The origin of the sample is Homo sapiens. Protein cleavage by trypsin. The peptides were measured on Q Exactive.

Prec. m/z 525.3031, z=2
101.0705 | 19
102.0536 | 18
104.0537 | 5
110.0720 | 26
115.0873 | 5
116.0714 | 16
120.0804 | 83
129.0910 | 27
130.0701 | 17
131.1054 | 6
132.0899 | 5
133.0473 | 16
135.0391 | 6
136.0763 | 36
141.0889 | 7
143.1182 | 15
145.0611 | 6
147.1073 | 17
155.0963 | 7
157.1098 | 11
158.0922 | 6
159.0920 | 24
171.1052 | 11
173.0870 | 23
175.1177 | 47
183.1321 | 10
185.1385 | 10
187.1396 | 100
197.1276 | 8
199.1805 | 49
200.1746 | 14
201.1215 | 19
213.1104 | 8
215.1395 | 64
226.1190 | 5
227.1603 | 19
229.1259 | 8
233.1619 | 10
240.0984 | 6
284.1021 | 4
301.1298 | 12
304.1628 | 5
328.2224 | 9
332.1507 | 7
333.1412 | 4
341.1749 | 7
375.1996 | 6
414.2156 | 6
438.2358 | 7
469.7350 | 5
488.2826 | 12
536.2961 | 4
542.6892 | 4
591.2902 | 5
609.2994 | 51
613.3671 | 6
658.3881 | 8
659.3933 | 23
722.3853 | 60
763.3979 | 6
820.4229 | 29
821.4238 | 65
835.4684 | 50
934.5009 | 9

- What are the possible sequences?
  {"TLIIGTFER": "very high"}

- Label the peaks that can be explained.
  immonium E	102.05
immonium F	120.08
y1-18	157.11
y1-17	158.09
y1	175.12
b2-18	197.13
b2	215.14
y2	304.16
b3	328.22
y5-18	591.29
y5	609.30
y6	722.39
y7	835.47

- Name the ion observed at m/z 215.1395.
  That's b2 at m/z 215.1395, in other words the first 2 residues (TL), charge 1+.

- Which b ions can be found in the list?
  b2 and b3.

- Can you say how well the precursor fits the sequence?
  Theoretical m/z = 525.3031, thus error = 0.0 ppm.